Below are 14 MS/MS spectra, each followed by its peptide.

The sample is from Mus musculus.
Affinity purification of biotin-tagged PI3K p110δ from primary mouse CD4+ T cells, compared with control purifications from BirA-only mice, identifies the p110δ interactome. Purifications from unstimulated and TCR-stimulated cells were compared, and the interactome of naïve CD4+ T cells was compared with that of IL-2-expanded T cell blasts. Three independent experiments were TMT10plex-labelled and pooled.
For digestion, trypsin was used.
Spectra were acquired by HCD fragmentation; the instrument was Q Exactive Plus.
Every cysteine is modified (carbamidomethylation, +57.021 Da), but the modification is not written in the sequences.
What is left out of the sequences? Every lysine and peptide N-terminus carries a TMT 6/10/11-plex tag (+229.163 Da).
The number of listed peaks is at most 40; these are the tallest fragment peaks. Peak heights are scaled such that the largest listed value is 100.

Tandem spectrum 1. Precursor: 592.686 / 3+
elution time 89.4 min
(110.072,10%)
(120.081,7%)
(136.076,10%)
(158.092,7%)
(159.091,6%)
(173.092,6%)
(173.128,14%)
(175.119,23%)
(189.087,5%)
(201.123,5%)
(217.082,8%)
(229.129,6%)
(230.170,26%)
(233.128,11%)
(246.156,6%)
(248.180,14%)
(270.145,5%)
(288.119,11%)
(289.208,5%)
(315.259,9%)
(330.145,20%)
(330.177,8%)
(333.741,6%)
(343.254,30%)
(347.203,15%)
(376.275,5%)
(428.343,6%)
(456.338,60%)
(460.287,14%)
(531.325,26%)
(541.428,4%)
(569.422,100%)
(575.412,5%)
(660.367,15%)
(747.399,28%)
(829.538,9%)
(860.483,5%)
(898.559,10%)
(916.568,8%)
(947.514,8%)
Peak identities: 569.422 [b3], 456.338 [b2], 343.254 [b1], 747.399 [y7], 230.170 [cleaved tag], 531.325 [y5], 175.119 [y1], 347.203 [y3], 660.367 [y6], 460.287 [y4], 173.128 [internal SL-CO], 288.119 [internal SEA], 136.076 [imm Y], 898.559 [b6-H2O], 829.538 [b5], 315.259 [a1], 217.082 [internal SE], 916.568 [b6], 330.177 [y3-NH3], 947.514 [y9], 158.092 [y1-NH3], 246.156 [y2], 173.092 [internal TA], 229.129 [y2-NH3], 428.343 [a2], 860.483 [y8], 201.123 [internal SL], 189.087 [internal SE-CO], 541.428 [a3]
Peptide matches:
* LILPYSLSEAITAR (0.99)
Modified residues: only the fixed ones | Calculated monoisotopic mass: 1775.0396 Da | Bond coverage: 12 of 13 | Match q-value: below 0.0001 | Source protein: Unconventional myosin-IXb (Myo9b, Q9QY06)

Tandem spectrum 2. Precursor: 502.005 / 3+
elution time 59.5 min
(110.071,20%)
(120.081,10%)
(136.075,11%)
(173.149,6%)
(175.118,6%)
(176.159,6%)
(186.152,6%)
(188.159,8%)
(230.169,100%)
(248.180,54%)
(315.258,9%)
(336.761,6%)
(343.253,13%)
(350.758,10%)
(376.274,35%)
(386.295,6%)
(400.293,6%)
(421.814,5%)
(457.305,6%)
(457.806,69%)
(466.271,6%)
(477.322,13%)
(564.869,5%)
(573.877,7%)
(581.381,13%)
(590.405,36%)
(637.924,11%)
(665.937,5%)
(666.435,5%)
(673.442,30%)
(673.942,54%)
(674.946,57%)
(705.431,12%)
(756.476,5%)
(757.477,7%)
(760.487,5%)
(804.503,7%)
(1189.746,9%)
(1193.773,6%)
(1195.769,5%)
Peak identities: 230.169 [cleaved tag], 457.806 [b4++], 590.405 [y3], 376.274 [y1], 581.381 [y6++], 477.322 [y2], 343.253 [b1], 705.431 [y4], 350.758 [b2++], 315.258 [a1], 804.503 [y5], 400.293 [b3++], 564.869 [b6++]
Peptide matches:
* LKVDLTK (0.99)
Modified residues: only the fixed ones | Calculated monoisotopic mass: 1503.0005 Da | Bond coverage: 6 of 6 | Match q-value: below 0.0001 | Source protein: Kinesin-like protein KIF2C (Kif2c, Q922S8)

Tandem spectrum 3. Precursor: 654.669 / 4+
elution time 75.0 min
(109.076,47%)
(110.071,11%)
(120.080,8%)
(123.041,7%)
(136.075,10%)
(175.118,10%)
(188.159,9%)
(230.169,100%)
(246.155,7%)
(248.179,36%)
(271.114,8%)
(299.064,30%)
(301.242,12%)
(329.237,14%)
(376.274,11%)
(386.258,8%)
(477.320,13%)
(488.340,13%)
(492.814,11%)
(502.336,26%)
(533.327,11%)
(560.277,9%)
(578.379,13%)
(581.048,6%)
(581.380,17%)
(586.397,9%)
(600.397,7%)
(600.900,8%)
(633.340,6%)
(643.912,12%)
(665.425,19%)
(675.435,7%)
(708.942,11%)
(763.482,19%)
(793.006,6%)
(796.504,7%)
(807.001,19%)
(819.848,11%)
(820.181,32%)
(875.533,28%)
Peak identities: 230.169 [cleaved tag], 875.533 [y6], 502.336 [b5++], 807.001 [y11++], 665.425 [y8++], 329.237 [b1], 477.320 [y2], 301.242 [a1], 643.912 [b8++], 376.274 [y1], 708.942 [y9++], 533.327 [b3], 120.080 [imm F], 600.900 [b7++ 13C], 386.258 [b2], 675.435 [internal GFLK], 600.397 [b7++], 581.048 [b10+++]
Peptide matches:
* VGFLKPVSPKPTSLTK (0.99)
Modified residues: only the fixed ones | Calculated monoisotopic mass: 2614.6597 Da | Bond coverage: 9 of 15 | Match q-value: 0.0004 | Source protein: FYN-binding protein 1 (Fyb1, O35601)

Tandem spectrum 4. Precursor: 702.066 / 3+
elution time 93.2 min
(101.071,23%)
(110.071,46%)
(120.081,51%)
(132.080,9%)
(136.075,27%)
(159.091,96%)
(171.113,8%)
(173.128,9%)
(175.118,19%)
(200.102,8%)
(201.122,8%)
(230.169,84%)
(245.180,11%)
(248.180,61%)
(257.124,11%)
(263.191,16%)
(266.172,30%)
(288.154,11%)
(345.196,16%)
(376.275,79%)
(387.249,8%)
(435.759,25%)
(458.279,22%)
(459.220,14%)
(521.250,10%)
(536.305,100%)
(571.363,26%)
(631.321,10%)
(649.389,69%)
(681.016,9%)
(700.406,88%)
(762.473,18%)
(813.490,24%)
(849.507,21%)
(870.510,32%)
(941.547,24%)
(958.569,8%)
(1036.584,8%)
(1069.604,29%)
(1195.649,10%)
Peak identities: 536.305 [y2], 159.091 [imm W], 700.406 [b4], 230.169 [cleaved tag], 376.275 [y1], 649.389 [y3], 870.510 [b6], 1069.604 [b8], 571.363 [b3], 813.490 [b5], 941.547 [b7], 101.071 [imm Q], 458.279 [b2], 849.507 [y5], 762.473 [y4], 345.196 [b1], 257.124 [internal GAQ], 173.128 [internal SI-CO], 171.113 [internal IG], 200.102 [internal AQ], 201.122 [internal SI]
Peptide matches:
* DILEIGAQWSILCK (0.99)
Modified residues: only the fixed ones | Calculated monoisotopic mass: 2103.1804 Da | Bond coverage: 13 of 13 | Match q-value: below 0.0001 | Source protein: 26S proteasome non-ATPase regulatory subunit 8 (Psmd8, Q9CX56)

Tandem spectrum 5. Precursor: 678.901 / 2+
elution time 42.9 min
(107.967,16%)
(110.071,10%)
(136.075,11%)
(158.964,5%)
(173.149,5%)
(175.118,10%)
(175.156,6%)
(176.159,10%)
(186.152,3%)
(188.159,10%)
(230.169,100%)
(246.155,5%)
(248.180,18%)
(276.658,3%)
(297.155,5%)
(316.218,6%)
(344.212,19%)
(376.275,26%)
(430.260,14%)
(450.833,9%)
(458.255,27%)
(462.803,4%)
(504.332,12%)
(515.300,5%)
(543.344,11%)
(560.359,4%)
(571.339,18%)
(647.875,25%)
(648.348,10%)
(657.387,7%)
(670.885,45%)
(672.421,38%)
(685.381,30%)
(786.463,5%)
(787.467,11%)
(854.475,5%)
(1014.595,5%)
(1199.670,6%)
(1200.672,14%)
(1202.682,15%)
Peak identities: 230.169 [cleaved tag], 672.421 [y4], 685.381 [b4], 458.255 [b2], 376.275 [y1], 344.212 [b1], 571.339 [b3], 430.260 [a2], 504.332 [y2], 543.344 [a3], 657.387 [a4], 316.218 [a1], 786.463 [y5], 297.155 [internal PAQ]
Peptide matches:
* NNLNPAQK (0.99)
Modified residues: only the fixed ones | Calculated monoisotopic mass: 1355.7927 Da | Bond coverage: 6 of 7 | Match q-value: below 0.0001 | Source protein: Lysine-specific demethylase 6A (Kdm6a, O70546)

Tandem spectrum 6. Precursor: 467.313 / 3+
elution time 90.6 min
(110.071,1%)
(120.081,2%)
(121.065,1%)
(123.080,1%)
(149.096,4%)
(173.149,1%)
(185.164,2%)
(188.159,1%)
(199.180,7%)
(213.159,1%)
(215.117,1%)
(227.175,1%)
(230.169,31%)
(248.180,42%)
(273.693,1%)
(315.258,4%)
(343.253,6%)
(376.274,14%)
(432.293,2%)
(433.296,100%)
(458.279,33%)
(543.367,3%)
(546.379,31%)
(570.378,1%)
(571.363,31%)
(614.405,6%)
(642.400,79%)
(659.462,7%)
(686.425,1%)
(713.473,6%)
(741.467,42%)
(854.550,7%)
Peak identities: 433.296 [y2], 642.400 [b4], 741.467 [b5], 458.279 [b2], 546.379 [y3], 230.169 [cleaved tag], 571.363 [b3], 376.274 [y1], 199.180 [internal LL-CO], 659.462 [y4], 854.550 [b6], 614.405 [a4], 343.253 [b1], 713.473 [a5], 315.258 [a1], 543.367 [a3], 185.164 [internal VL-CO], 273.693 [y3++], 227.175 [internal LL], 213.159 [internal VL]
Peptide matches:
* IDLAVLLGK (0.99)
Modified residues: only the fixed ones | Calculated monoisotopic mass: 1398.9216 Da | Bond coverage: 8 of 8 | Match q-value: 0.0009

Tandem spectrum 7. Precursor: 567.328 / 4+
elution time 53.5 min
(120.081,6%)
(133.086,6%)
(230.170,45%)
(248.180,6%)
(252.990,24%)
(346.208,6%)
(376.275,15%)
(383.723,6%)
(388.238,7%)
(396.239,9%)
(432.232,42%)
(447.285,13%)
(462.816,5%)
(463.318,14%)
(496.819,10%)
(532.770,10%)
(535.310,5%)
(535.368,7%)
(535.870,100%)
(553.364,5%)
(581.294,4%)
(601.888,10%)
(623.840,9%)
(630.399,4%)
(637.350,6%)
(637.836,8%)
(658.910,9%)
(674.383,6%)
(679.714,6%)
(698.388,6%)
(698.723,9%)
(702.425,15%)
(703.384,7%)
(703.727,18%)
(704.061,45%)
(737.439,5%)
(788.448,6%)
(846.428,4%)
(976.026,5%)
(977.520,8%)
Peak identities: 230.170 [cleaved tag], 432.232 [b6++], 702.425 [y9++], 376.275 [y1], 447.285 [y3++], 496.819 [y4++], 532.770 [b9++], 601.888 [y6++], 658.910 [y8++], 637.836 [b11++], 388.238 [b2], 346.208 [b4++], 674.383 [b4-NH3], 120.081 [imm F], 788.448 [y11++], 535.310 [b3], 553.364 [y5++], 846.428 [b6-NH3], 630.399 [y7++], 581.294 [b10++]
Peptide matches:
* ASFRGDSGGPLVCKK (0.99)
Modified residues: only the fixed ones | Calculated monoisotopic mass: 2265.2872 Da | Bond coverage: 11 of 14 | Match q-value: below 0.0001 | Source protein: Granzyme B(G,H) (Gzmb, P04187)

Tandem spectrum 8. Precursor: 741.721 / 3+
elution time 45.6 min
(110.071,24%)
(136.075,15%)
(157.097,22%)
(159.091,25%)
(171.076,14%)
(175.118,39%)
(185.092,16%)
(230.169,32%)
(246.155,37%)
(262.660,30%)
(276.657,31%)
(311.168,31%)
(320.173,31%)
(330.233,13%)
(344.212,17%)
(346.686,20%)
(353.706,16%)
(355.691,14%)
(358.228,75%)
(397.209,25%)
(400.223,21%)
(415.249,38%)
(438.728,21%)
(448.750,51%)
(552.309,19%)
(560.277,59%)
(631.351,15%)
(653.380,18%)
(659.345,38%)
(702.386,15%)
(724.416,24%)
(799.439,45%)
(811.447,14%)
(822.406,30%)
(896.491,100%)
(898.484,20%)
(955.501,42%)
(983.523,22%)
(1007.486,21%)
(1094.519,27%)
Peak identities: 896.491 [y9], 358.228 [b1], 448.750 [y9++], 799.439 [y8], 955.501 [b8], 175.118 [y1], 230.169 [cleaved tag], 724.416 [b5], 157.097 [internal PS-CO], 983.523 [y10], 400.223 [y8++], 898.484 [b7], 653.380 [b4], 185.092 [internal PS], 631.351 [y6], 702.386 [y7], 811.447 [b6], 330.233 [a1]
Peptide matches:
* QPPTASSGPSTSPPAGATLNR (0.99)
Modified residues: only the fixed ones | Calculated monoisotopic mass: 2222.1494 Da | Bond coverage: 12 of 20 | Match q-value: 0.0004 | Source protein: Mucosa-associated lymphoid tissue lymphoma translocation protein 1 homolog (Malt1, Q2TBA3)

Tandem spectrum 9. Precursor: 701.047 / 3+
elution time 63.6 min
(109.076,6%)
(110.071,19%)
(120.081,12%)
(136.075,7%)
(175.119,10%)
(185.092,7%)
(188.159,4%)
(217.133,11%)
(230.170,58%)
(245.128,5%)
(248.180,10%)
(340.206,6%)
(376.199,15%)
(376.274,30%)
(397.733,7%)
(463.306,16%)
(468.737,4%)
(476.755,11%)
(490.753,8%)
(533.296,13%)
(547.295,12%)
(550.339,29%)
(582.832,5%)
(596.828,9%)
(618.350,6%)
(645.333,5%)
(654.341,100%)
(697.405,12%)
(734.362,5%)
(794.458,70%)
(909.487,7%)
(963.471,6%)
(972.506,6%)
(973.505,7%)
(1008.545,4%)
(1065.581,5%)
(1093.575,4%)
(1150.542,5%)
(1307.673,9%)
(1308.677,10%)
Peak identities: 654.341 [b9++], 794.458 [y5], 230.170 [cleaved tag], 376.274 [y1], 550.339 [y3], 463.306 [y2], 376.199 [b4++], 120.081 [imm F], 547.295 [b7++], 697.405 [y4], 217.133 [internal PF-CO], 1308.677 [b9 13C], 596.828 [b8++], 1307.673 [b9], 490.753 [b6++], 136.075 [imm Y], 909.487 [y6], 397.733 [y5++], 618.350 [b3-H2O], 963.471 [b6-NH3], 245.128 [internal PF], 734.362 [b4-NH3], 645.333 [b9-H2O++], 1065.581 [a7], 1093.575 [b7], 1008.545 [y7]
Peptide matches:
* SYRDQTIVDPFSSK (0.99)
Modified residues: only the fixed ones | Calculated monoisotopic mass: 2100.1257 Da | Bond coverage: 9 of 13 | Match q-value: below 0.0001 | Source protein: Structural maintenance of chromosomes protein 3 (Smc3, Q9CW03)

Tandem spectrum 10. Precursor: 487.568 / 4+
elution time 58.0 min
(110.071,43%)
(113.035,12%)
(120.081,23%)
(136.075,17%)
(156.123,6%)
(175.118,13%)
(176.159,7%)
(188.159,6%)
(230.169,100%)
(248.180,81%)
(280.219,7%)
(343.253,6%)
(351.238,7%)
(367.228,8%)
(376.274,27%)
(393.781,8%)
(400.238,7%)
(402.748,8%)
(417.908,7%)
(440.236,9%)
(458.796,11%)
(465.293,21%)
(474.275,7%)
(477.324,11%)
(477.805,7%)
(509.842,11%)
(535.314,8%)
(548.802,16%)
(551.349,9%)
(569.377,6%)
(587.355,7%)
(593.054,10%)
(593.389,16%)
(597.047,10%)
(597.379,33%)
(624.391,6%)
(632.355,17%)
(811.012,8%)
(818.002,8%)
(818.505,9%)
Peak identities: 230.169 [cleaved tag], 376.274 [y1], 465.293 [b4++], 509.842 [y4++], 351.238 [b2++]
Peptide matches:
* KNIDVWKK (0.90)
Modified residues: only the fixed ones | Calculated monoisotopic mass: 1946.2488 Da | Bond coverage: 3 of 7 | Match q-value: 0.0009 | Source protein: RNA cytosine C(5)-methyltransferase NSUN2 (Nsun2, Q1HFZ0)

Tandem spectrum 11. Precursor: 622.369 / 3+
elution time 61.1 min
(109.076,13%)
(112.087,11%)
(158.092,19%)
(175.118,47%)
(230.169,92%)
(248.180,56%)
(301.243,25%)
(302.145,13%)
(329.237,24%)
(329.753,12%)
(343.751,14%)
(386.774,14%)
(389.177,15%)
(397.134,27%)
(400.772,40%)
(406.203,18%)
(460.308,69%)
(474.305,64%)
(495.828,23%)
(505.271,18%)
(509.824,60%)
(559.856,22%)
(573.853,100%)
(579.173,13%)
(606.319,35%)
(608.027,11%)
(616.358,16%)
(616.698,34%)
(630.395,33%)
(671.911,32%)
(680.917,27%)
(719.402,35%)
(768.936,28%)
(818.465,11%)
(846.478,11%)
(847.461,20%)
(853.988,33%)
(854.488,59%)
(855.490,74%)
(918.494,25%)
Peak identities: 573.853 [b6++], 230.169 [cleaved tag], 474.305 [b4++], 509.824 [b5++], 175.118 [y1], 400.772 [b3++], 606.319 [y6], 719.402 [y7], 616.698 [p-NH3+++], 630.395 [b7++], 671.911 [b8-H2O++], 768.936 [y12++], 680.917 [b8++], 301.243 [a1], 918.494 [y9], 329.237 [b1], 847.461 [y8], 158.092 [y1-NH3], 505.271 [y5], 406.203 [y4], 389.177 [y4-NH3], 343.751 [b2++], 302.145 [y3-NH3], 112.087 [imm R-NH3]
Peptide matches:
* VKNFAQLTVSGSR (0.99)
Modified residues: only the fixed ones | Calculated monoisotopic mass: 1864.0936 Da | Bond coverage: 10 of 12 | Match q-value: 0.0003 | Source protein: Replication factor C subunit 4 (Rfc4, Q99J62)

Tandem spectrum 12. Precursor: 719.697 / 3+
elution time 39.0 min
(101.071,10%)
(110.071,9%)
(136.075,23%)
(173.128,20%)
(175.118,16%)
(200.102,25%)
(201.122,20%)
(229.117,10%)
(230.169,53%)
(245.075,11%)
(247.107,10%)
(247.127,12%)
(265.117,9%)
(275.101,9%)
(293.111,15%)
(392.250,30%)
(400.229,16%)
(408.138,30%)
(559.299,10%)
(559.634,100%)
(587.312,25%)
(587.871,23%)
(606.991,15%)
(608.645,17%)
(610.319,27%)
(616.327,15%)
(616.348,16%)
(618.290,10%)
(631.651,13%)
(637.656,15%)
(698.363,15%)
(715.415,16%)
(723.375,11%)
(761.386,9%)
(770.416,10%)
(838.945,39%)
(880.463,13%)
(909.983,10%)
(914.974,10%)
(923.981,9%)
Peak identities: 230.169 [cleaved tag], 838.945 [b8++], 587.871 [b4++], 698.363 [p-CH4SO+++], 247.127 [y2], 229.117 [y2-H2O]
Peptide matches:
* DKKDEEEDM[Oxidation]SLD (0.90)
Modified residues: oxidation on M9 | Calculated monoisotopic mass: 2156.0763 Da | Bond coverage: 3 of 11 | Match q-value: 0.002

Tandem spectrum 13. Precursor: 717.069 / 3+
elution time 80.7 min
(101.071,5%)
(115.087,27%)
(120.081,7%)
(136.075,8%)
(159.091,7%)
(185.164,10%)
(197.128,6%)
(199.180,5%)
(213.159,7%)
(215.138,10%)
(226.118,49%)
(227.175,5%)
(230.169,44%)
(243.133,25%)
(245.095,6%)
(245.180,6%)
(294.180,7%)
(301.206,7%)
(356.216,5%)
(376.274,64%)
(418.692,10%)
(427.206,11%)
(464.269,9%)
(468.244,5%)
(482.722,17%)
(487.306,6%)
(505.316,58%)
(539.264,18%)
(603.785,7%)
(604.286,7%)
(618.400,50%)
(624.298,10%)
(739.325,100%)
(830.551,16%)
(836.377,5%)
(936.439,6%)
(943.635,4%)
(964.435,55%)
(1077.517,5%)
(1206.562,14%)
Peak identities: 739.325 [b4], 376.274 [y1], 505.316 [y2], 964.435 [b6], 618.400 [y3], 226.118 [internal PQ], 230.169 [cleaved tag], 243.133 [internal IE], 830.551 [y5], 1206.562 [b8], 624.298 [b3], 215.138 [internal IE-CO], 185.164 [internal IV-CO], 464.269 [b2], 136.075 [imm Y], 301.206 [b1], 213.159 [internal IV], 487.306 [y2-H2O], 936.439 [a6], 468.244 [internal PQIE], 227.175 [internal II], 199.180 [internal II-CO], 356.216 [internal IEI], 101.071 [imm Q], 836.377 [b5], 1077.517 [b7], 943.635 [y6]
Peptide matches:
* AYCDPQIEIIVIEK (0.99)
Modified residues: only the fixed ones | Calculated monoisotopic mass: 2148.1906 Da | Bond coverage: 12 of 13 | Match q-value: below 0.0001 | Source protein: Zinc finger CCCH-type antiviral protein 1 (Zc3hav1, Q3UPF5)

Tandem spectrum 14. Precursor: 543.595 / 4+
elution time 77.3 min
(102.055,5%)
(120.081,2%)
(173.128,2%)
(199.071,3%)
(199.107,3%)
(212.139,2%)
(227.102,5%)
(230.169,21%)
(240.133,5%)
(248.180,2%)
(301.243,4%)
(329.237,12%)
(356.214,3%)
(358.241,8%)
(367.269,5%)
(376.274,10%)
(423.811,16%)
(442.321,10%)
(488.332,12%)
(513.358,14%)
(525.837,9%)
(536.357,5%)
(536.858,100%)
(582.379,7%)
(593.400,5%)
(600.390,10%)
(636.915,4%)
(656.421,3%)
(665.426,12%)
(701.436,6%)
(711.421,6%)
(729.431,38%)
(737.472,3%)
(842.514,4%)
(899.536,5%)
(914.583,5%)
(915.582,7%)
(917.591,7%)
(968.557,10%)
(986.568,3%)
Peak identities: 536.858 [y5++], 729.431 [b5], 230.169 [cleaved tag], 423.811 [y3++], 513.358 [b3], 488.332 [y4++], 329.237 [b1], 665.426 [y8++], 376.274 [y1], 600.390 [b4], 442.321 [b2], 968.557 [b8-H2O], 358.241 [y5+++], 582.379 [b4-H2O], 701.436 [a5], 711.421 [b5-H2O], 102.055 [imm E], 593.400 [y6++], 367.269 [y2++], 227.102 [internal PE], 899.536 [b7], 842.514 [b6], 636.915 [y7++], 301.243 [a1], 986.568 [b8], 199.107 [internal PE-CO], 656.421 [y8-H2O++]
Peptide matches:
* VIASELGSLPELKK (0.99)
Modified residues: only the fixed ones | Calculated monoisotopic mass: 2170.3545 Da | Bond coverage: 13 of 13 | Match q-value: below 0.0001 | Source protein: Leucine--tRNA ligase, cytoplasmic (Lars1, Q8BMJ2)